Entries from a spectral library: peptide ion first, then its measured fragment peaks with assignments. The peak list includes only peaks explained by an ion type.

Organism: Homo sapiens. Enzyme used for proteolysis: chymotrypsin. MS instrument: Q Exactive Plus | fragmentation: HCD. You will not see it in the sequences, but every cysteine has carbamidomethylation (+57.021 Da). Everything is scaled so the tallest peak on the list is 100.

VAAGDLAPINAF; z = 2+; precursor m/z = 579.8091
166.086 / 100 y1
120.081 / 86 immonium F
325.186 / 67 internal PIN
598.319 / 60 b7
171.113 / 55 b2
237.124 / 36 y2
143.118 / 35 a2
544.276 / 31 y5-NH3
561.302 / 28 y5
315.129 / 22 internal AAGD
527.285 / 22 b6
242.150 / 15 b3
695.370 / 12 b8
414.198 / 11 b5
244.094 / 10 internal AGD
570.326 / 10 a7
351.166 / 10 y3
808.451 / 10 b9
357.177 / 9 internal AGDL
214.156 / 8 a3
396.186 / 8 b5-H2O
509.271 / 8 b6-H2O
632.336 / 7 y6
334.139 / 7 y3-NH3
282.183 / 6 internal LAP
922.504 / 5 b10
Confidence: 0.99

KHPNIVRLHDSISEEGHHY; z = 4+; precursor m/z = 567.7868
110.071 / 100 immonium H
858.334 / 54 y7
319.139 / 51 y2
266.160 / 33 b2
649.360 / 31 b11++
668.327 / 26 y17+++
433.241 / 22 b11+++
642.262 / 20 y5
513.218 / 18 y4
212.102 / 16 internal PN
404.231 / 14 b10+++
640.354 / 14 b11-H2O++
429.672 / 13 y7++
249.134 / 13 b2-NH3
624.250 / 12 y5-H2O
771.302 / 12 y6
136.075 / 12 immonium Y
102.055 / 11 immonium E
217.081 / 10 internal SE
235.118 / 10 internal HP
377.150 / 8 y6-H2O++
753.290 / 8 y6-H2O
605.843 / 8 b10++
705.901 / 8 b12++
312.630 / 8 y5-H2O++
714.347 / 7 y18+++ iso1
182.081 / 7 y1
189.086 / 7 internal SE-CO
248.150 / 6 b2-H2O
953.465 / 6 y16++
971.420 / 6 y8
461.185 / 5 internal EGHH
714.019 / 5 y18+++
301.130 / 5 y2-H2O
456.198 / 4 y3
325.186 / 4 internal PNI
257.113 / 4 y4++
813.931 / 4 b14++
740.903 / 4 b13-NH3++
332.145 / 4 internal GHH
896.439 / 4 y15++
535.761 / 4 y18++++
Confidence: 0.99